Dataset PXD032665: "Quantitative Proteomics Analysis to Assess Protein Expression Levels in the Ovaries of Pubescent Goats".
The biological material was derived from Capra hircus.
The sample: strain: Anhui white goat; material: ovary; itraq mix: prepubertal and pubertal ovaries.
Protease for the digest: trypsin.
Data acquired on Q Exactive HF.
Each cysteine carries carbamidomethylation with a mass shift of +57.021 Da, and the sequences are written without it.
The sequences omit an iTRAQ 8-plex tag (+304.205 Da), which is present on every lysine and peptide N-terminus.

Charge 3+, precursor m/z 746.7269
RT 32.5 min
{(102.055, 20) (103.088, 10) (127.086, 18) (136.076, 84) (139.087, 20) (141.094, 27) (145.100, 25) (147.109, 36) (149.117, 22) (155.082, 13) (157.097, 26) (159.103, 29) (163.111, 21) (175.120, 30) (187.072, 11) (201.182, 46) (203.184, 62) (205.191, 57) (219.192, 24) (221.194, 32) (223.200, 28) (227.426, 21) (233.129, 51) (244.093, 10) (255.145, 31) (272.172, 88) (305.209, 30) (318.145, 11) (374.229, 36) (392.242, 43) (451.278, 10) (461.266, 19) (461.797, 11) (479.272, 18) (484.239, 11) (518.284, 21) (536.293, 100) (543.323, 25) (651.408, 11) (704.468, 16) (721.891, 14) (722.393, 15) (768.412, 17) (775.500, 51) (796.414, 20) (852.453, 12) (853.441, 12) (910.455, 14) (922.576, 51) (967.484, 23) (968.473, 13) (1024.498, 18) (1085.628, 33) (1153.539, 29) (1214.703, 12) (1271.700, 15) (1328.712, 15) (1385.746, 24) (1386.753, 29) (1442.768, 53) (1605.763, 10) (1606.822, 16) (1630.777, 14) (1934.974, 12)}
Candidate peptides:
1) SSGPYGGGGQ(+0.98)YFAKPR, probability 0.99
PTMs: deamidation on Q10
Formula: C87[13C]14H152N26[15N]2O29
Calculated monoisotopic mass: 2237.1690 Da
Precursor mass error: -4.5 ppm
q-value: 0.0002
Ions assigned:
int. GP-CO 127.086
imm(Y) 136.076
int. GP 155.082
y1 175.120
int. GQ(+0.98) 187.072
int. GGQ(+0.98) 244.093
y2-NH3 255.145
y2 272.172
intact tag 305.209
int. GPY 318.145
b1 392.242
a2 451.278
b2-H2O 461.266
y5^2 461.797
b2 479.272
b3-H2O 518.284
b3 536.293
y6^2 543.323
int. FAK 651.408
y3 704.468
y11^2 721.891
y11^2 13C 722.393
y4 775.500
b5 796.414
b6 853.441
b7 910.455
y5 922.576
b8 967.484
b9 1024.498
y6 1085.628
b10 1153.539
y7 1214.703
y8 1271.700
y9 1328.712
y10 1385.746
y10 13C 1386.753
y11 1442.768